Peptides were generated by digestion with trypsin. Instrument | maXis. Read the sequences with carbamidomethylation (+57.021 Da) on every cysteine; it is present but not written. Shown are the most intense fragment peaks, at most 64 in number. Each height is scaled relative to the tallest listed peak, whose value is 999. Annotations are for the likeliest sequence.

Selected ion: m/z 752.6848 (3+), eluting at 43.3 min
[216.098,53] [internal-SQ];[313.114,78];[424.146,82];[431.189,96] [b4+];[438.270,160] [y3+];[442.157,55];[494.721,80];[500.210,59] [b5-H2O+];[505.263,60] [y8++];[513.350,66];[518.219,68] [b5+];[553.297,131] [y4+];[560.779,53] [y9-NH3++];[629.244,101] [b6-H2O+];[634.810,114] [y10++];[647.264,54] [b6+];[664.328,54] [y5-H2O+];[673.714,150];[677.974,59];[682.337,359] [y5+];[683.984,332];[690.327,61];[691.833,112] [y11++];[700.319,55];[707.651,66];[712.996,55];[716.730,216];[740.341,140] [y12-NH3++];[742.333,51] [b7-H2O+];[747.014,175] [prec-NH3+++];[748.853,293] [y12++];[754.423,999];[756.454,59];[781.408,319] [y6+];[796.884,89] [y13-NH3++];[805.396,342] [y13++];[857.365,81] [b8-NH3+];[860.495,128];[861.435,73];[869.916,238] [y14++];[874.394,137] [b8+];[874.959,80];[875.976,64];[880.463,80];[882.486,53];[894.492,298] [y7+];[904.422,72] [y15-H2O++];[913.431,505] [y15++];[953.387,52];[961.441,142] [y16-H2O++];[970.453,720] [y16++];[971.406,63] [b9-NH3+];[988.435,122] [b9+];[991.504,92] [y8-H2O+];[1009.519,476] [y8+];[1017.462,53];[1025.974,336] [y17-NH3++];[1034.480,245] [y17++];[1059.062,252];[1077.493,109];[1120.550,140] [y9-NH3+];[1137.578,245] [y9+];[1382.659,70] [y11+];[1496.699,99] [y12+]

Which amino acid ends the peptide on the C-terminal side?
The residue is lysine (K).

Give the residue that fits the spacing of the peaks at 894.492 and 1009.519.
Subtraction gives 115.027, which matches the residue mass of aspartate (D) (115.027).

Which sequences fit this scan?
TSQNSELNNMQDLVEDYKK
Match confidence: high, 99%

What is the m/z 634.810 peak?
Peak at m/z 634.810, assigned y10++: the last 10 residues (MQDLVEDYKK), charge 2+.

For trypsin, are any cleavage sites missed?
Cleavage did not occur after K18; the total is 1.